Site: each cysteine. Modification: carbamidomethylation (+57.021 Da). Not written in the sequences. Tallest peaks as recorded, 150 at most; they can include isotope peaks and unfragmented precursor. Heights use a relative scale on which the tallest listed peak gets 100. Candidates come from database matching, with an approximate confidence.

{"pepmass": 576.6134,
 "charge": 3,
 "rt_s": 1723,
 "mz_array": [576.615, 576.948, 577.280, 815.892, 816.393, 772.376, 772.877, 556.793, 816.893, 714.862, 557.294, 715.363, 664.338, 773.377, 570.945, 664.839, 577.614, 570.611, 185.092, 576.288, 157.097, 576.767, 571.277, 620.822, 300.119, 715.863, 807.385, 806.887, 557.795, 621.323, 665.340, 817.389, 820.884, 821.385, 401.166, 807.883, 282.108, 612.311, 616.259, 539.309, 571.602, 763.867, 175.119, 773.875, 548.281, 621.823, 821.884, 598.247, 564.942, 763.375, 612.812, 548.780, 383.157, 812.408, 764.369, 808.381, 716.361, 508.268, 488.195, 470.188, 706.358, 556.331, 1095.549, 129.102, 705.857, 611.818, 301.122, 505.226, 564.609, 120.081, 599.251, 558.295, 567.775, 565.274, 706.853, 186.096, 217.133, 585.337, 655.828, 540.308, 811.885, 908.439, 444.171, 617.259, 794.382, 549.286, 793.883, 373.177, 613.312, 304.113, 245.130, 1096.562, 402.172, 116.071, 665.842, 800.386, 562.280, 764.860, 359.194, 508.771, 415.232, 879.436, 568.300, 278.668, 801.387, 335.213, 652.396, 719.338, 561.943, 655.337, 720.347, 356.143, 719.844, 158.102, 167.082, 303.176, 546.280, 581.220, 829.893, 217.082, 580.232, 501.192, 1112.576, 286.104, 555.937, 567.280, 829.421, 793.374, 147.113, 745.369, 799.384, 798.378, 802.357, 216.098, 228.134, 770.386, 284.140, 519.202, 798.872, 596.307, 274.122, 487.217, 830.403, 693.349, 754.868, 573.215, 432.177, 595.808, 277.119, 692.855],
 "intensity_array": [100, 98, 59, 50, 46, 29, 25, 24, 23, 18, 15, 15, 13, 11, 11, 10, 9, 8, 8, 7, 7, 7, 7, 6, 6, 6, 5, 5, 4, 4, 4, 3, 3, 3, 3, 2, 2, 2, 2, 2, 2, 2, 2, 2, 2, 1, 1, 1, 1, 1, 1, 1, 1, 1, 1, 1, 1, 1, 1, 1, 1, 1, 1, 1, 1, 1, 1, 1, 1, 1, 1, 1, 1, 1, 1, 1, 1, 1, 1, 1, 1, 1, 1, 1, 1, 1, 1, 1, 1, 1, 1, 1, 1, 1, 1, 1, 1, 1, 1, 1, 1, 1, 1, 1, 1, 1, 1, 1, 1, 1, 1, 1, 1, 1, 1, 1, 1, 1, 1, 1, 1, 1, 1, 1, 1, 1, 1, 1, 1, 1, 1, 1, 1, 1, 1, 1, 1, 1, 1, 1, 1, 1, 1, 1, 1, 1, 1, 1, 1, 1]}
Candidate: PSDTSQPWCIPRQR (confidence 99%)
Molecular formula: C73H114N24O23S
Precursor mass error: -1.5 ppm
Matched intensity: 93%
Bonds covered: 11 of 13
Precursor neutral mass: 1726.818 Da
What each peak is:
ion	m/z
y1	175.119
y2	303.176
y4	556.331
y4++	278.668
y5++	335.213
y7++	508.268
y8	1112.576
y8++	556.793
y9++	620.822
y10++	664.338
y11++	714.862
y12++	772.376
y13++	815.892
b2	185.092
b3	300.119
b4	401.166
b5	488.195
b6	616.259
y4-NH3	539.309
y8-NH3	1095.549
y8-NH3++	548.281
y9-NH3++	612.311
y10-H2O++	655.337
y10-NH3++	655.828
y11-H2O++	705.857
y12-H2O++	763.375
y12-NH3++	763.867
y13-H2O++	806.887
y13-NH3++	807.385
b2-H2O	167.082
b3-H2O	282.108
b4-H2O	383.157
b5-H2O	470.188
b6-H2O	598.247
a2	157.097
precursor-H2O+++	570.611
precursor-NH3+++	570.945
precursor+++	576.615
int SQ	216.098
int DT	217.082
int CI	274.122
int PW	284.140
int SDT-H2O	286.104
int SDT	304.113
int PWC	444.171
a2 13C	158.102
b2 13C	186.096
b3 13C	301.122
b4 13C	402.172
y7++ 13C	508.771
y4-NH3 13C	540.308
y8-NH3++ 13C	548.780
y8-NH3++ 13C2	549.286
y8++ 13C	557.294
y8++ 13C2	557.795
y8++ 13C3	558.295
precursor-NH3+++ 13C	571.277
precursor+++ 13C	576.948
precursor+++ 13C2	577.280
precursor+++ 13C3	577.614
b6-H2O 13C	599.251
y9-NH3++ 13C	612.812
y9-NH3++ 13C2	613.312
b6 13C	617.259
y9++ 13C	621.323
y9++ 13C2	621.823
y10++ 13C	664.839
y10++ 13C2	665.340
y10++ 13C3	665.842
y11-H2O++ 13C	706.358
y11-H2O++ 13C2	706.853
y11++ 13C	715.363
y11++ 13C2	715.863
y11++ 13C3	716.361
y12-NH3++ 13C	764.369
y12++ 13C	772.877
y12++ 13C2	773.377
y12++ 13C3	773.875
y13-NH3++ 13C	807.883
y13-NH3++ 13C2	808.381
y13++ 13C	816.393
y13++ 13C2	816.893
y13++ 13C3	817.389
y8-NH3 13C	1096.562

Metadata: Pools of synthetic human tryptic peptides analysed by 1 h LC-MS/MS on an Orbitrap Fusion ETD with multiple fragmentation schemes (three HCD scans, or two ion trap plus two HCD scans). Experimental condition: run type: standard. The fragmentation method was HCD. The sample consists of synthetic peptides.